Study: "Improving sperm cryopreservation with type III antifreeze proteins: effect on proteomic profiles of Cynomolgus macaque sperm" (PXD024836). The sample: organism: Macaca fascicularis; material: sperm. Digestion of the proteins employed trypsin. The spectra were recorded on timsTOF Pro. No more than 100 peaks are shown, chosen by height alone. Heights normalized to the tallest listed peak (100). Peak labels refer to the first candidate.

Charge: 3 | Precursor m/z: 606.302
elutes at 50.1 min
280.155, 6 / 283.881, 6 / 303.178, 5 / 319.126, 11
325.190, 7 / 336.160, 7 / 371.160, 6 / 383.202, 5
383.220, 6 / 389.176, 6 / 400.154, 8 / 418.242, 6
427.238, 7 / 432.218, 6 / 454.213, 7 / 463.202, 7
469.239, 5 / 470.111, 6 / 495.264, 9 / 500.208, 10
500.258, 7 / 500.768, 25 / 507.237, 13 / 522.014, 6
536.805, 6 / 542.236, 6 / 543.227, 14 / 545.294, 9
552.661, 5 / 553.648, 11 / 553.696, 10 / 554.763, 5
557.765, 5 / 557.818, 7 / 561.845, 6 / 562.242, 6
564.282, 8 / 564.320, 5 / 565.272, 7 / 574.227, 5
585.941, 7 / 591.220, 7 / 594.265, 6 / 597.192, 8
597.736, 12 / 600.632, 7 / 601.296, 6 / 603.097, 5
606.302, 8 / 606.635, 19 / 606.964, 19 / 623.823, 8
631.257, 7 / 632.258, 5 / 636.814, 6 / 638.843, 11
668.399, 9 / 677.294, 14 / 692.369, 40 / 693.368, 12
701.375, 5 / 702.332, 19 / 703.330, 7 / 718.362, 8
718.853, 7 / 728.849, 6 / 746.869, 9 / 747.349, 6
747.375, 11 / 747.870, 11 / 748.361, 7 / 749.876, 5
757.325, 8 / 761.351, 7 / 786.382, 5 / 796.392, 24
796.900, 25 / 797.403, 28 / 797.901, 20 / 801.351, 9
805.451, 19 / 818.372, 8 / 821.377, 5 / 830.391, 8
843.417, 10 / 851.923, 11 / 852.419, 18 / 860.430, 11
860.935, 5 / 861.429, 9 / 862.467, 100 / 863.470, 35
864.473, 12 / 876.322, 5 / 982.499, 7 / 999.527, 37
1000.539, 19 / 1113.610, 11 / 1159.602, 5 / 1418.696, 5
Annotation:
303.18	y3
325.19	b3
432.22	y4
542.24	b5
545.29	y5
554.76	b10-NH3^2
600.63	p-NH3^3
636.81	b11^2
692.37	y6
693.37	y6 isotope
718.36	y12^2
746.87	y13^2
747.38	y13^2 isotope
747.87	y13^2 2nd isotope
786.38	b14^2
796.39	y14^2
796.90	y14^2 isotope
797.40	y14^2 2nd isotope
797.90	y14^2 3rd isotope
801.35	b7-NH3
805.45	y7
818.37	b7
851.92	y15-NH3^2
852.42	y15-NH3^2 isotope
860.43	y15^2
860.94	y15^2 isotope
861.43	y15^2 2nd isotope
862.47	y8
863.47	y8 isotope
864.47	y8 2nd isotope
982.50	y9-NH3
999.53	y9
1000.54	y9 isotope
1418.70	y12-NH3
Leading candidate: PQVGC(cam)YIHGLFLEGAR [99%]
PTMs: carbamidomethylation on C5 | Formula: C82H125N23O22S | Explained intensity: 51% | Bonds covered: 13 of 15 | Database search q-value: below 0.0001 | Order taken from the database: Y6-I7, A15-R16